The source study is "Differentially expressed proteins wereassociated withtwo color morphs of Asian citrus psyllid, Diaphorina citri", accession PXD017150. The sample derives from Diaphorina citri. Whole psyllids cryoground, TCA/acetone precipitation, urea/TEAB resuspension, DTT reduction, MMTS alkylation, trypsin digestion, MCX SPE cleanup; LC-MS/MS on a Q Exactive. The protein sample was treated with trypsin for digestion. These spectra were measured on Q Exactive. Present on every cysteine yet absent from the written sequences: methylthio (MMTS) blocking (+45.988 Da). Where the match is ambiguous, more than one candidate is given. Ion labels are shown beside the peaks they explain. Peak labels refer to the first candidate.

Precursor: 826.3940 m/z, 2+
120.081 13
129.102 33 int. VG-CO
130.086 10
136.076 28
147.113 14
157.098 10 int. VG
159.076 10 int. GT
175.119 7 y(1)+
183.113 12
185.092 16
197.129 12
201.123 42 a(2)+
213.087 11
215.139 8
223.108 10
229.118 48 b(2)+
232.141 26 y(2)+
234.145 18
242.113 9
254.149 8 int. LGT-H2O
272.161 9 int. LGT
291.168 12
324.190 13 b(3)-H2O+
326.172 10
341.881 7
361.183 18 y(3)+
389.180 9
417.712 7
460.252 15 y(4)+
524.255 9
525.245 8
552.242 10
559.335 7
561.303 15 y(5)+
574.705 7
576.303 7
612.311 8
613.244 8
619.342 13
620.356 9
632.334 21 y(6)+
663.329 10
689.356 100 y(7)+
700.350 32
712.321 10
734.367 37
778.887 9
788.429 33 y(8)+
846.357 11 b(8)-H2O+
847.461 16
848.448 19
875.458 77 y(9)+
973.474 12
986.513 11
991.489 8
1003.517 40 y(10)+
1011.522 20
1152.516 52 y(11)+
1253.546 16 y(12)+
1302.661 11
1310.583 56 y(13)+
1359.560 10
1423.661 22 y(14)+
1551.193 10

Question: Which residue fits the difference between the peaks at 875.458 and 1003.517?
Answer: That is a gap of 128.059, so it matches glutamine (Q) (residue mass 128.059).

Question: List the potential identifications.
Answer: EVLGTCQSVGATVEGR (high)

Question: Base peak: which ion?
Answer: The ion observed at m/z 689.356 is y(7)+. It represents the last 7 residues (GATVEGR), charge 1+.

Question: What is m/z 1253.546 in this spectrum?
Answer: m/z 1253.546 is due to y(12)+, that is, the last 12 residues (TCQSVGATVEGR), charge 1+.